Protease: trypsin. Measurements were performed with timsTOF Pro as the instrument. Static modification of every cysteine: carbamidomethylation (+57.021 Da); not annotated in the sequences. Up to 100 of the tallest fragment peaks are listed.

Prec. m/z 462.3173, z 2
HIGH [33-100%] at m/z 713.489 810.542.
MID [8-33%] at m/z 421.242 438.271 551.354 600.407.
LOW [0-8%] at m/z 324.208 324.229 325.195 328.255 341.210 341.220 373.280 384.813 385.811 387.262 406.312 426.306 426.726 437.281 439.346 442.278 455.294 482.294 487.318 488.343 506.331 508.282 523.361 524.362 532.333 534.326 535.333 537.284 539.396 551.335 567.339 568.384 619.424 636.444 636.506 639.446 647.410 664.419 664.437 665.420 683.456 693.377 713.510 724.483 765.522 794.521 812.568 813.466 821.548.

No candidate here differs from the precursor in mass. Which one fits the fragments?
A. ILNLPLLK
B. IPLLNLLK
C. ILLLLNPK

B. Per candidate, the matched b and y ions number 5 for A, 8 for B and 1 for C.

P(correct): 0.99
Peak identities: 324.23: b3, 341.22: LLN internal, 373.28: y3, 438.27: PLLN internal, 487.32: y4, 523.36: a5, 534.33: b5-NH3, 551.35: b5, 600.41: y5, 636.44: a6, 647.41: b6-NH3, 664.44: b6, 713.49: y6, 810.54: y7